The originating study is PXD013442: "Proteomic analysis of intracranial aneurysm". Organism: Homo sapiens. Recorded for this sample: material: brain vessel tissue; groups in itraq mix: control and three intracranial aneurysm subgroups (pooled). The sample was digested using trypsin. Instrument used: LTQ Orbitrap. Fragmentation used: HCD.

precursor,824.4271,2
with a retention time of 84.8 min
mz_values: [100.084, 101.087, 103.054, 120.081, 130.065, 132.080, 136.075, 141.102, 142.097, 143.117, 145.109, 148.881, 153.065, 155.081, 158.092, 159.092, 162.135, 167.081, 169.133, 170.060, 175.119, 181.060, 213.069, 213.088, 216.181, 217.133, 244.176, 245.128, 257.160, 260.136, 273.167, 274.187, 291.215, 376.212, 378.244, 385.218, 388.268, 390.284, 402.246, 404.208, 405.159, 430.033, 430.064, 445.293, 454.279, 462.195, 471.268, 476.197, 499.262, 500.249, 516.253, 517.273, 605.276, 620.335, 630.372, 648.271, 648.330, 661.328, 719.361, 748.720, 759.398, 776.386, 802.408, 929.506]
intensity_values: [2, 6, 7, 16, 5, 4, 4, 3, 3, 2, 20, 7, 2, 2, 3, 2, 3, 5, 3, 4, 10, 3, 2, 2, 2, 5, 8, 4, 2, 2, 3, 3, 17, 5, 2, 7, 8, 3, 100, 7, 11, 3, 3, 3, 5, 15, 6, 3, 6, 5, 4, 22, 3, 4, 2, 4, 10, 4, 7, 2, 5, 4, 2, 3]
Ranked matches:
1. (itraq4)-VC(cam)PFAGILEN(deam)GAVR: 90%
PTMs: an iTRAQ 4-plex tag on the N-terminus, carbamidomethylation on C2 and deamidation on N10 | Chemical formula: C70[13C]3H118N19[15N]O21S | Calculated monoisotopic mass: 1646.8572 Da | Matched intensity: 61% | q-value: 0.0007 | Source protein: Beta-2-glycoprotein 1 (APOH, P02749) | Species: Homo sapiens | Observed mass: 1646.840 Da
Marked peaks: 175.119 [y1], 274.187 [y2], 402.246 [y4], 517.273 [y5], 759.398 [y7], 929.506 [y9], 244.176 [b1], 404.208 [b2], 648.330 [b4], 719.361 [b5], 776.386 [b6], 158.092 [y1-NH3], 257.160 [y2-NH3], 385.218 [y4-NH3], 500.249 [y5-NH3], 216.181 [a1], 376.212 [a2], 620.335 [a4], 217.133 [int. PF-CO], 245.128 [int. PF], 405.159 [int. C(cam)PF], 476.197 [int. C(cam)PFA], 120.081 [imm. F], 145.109 [intact tag]